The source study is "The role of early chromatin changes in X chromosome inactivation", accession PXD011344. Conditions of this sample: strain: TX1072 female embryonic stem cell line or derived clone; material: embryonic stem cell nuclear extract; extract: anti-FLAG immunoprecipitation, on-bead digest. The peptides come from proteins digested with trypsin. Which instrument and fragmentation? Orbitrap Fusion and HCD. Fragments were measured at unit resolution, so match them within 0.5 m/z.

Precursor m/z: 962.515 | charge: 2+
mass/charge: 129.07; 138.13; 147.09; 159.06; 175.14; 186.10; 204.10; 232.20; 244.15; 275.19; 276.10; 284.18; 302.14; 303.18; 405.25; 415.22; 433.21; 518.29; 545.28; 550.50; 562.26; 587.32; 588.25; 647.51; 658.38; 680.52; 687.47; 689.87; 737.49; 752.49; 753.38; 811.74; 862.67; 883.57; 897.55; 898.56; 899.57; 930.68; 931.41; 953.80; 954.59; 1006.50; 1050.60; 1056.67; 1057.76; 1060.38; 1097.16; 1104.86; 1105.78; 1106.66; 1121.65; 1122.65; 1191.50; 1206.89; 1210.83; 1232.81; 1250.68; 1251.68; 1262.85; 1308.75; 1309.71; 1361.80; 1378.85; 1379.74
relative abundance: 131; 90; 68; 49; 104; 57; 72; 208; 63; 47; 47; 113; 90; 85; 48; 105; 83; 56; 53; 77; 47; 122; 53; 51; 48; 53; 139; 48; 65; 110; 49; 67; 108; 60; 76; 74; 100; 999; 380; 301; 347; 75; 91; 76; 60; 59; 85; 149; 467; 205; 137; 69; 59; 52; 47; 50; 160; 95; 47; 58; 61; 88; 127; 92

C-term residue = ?
K (lysine).

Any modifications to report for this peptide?
Nope.

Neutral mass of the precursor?
Subtract 1.00728 from the m/z and multiply the result by 2: 1923.015 Da.

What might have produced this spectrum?
LSTMIQEANAISDKFKK (near certain, 99%)

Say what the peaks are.
y(1)-H2O at 129.07, y(1) at 147.09, y(2) at 275.19, b(3)-H2O at 284.18, b(3) at 302.14, b(4)-H2O at 415.22, b(4) at 433.21, a(5) at 518.29, y(4) at 550.50, y(5)-H2O at 647.51, y(12)++ at 689.87, y(13)-H2O++ at 737.49, y(6) at 752.49, y(6) 13C at 753.38, y(15)++ at 862.67, parent-H2O++ at 953.80, y(9) at 1050.60, y(10) at 1121.65, y(10) 13C at 1122.65, y(11)-H2O at 1232.81, y(11) at 1250.68, y(11) 13C at 1251.68, y(12)-NH3 at 1361.80, y(12) at 1378.85, y(12) 13C at 1379.74

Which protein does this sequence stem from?
Kinesin-like protein KIF14 (Kif14, L0N7N1), residues 1126 to 1142.

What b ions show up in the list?
b3 and b4.

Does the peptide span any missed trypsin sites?
Missed cleavage count: 2; located after K14 and K16.

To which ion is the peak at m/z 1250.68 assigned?
m/z 1250.68 corresponds to y(11), i.e. the last 11 residues (EANAISDKFKK), charge 1+.